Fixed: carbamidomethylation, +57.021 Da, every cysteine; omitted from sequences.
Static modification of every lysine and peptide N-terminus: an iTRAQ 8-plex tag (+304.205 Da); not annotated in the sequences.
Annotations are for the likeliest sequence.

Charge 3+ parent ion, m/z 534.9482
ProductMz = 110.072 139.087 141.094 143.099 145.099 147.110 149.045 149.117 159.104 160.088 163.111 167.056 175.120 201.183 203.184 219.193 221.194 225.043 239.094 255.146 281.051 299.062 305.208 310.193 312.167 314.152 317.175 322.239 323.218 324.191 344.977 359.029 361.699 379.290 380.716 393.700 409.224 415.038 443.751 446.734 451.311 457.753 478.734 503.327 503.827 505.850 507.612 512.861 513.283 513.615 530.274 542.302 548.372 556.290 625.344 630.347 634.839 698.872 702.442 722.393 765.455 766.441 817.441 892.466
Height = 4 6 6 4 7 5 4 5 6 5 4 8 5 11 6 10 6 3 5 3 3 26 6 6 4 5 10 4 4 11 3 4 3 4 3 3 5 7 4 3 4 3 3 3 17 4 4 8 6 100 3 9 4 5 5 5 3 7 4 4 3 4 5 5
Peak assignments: 175.120 y1 | 542.302 y6 | 393.700 y8++ | 478.734 y10++ | 324.191 b3++ | 380.716 b4++ | 817.441 b5 | 409.224 b5++ | 457.753 b6++ | 255.146 y2-NH3 | 312.167 y3-NH3 | 625.344 y7-CH4SO | 722.393 y8-CH4SO | 361.699 y8-CH4SO++ | 892.466 y10-CH4SO | 446.734 y10-CH4SO++ | 630.347 b3-NH3 | 513.615 p-CH4SO+++
Sequence: RGEP(ox)GPM(ox)GGVGPR (prob. 40%)
Precursor neutral mass: 1601.823 Da

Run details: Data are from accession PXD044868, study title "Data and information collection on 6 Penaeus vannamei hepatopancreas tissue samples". Taxon: Penaeus vannamei. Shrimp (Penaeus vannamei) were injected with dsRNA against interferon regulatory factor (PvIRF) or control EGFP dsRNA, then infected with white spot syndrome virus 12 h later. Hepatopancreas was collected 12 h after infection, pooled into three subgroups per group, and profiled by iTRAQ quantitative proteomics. The sample: material: hepatopancreas; treatment: white spot syndrome virus infection; time: 12 h post infection. Enzyme: trypsin. Run on Q Exactive HF.